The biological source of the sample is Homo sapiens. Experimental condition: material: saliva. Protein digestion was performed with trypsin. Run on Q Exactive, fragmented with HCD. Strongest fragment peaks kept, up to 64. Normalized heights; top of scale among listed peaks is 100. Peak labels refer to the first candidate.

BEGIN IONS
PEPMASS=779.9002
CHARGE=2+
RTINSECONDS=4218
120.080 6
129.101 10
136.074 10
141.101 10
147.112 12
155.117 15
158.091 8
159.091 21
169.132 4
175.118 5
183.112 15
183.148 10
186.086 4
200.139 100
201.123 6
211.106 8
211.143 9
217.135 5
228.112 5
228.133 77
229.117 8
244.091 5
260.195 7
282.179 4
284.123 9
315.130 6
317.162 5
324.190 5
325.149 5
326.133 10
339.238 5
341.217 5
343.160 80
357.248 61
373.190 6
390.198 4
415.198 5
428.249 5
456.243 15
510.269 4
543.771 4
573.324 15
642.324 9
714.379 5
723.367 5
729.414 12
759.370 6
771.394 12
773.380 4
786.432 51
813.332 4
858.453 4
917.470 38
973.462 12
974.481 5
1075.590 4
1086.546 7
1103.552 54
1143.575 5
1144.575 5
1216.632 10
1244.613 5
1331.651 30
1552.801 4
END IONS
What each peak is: 147.112 (y1) | 260.195 (y2) | 357.248 (y3) | 573.324 (y5) | 729.414 (y7) | 786.432 (y8) | 917.470 (y9) | 1103.552 (y10) | 1216.632 (y11) | 1331.651 (y12) | 228.133 (b2) | 343.160 (b3) | 456.243 (b4) | 642.324 (b5) | 129.101 (y1-H2O) | 339.238 (y3-H2O) | 543.771 (y10-NH3^2+) | 211.106 (b2-NH3) | 325.149 (b3-H2O) | 326.133 (b3-NH3) | 200.139 (a2) | 428.249 (a4) | 771.394 (precursor-NH3^2+) | 183.148 (int. PL-CO) | 201.123 (int. ID-CO) | 211.143 (int. PL) | 229.117 (int. ID) | 415.198 (int. DIW) | 159.091 (imm W)
Best match: NIDIWMGGVSEPLK (confident)
Mods: none; Molecular formula: C70H111N17O21S; Precursor error: -0.2 ppm; Source protein: Myeloperoxidase (MPO, P05164); Protein positions: 639-652; Organism: Homo sapiens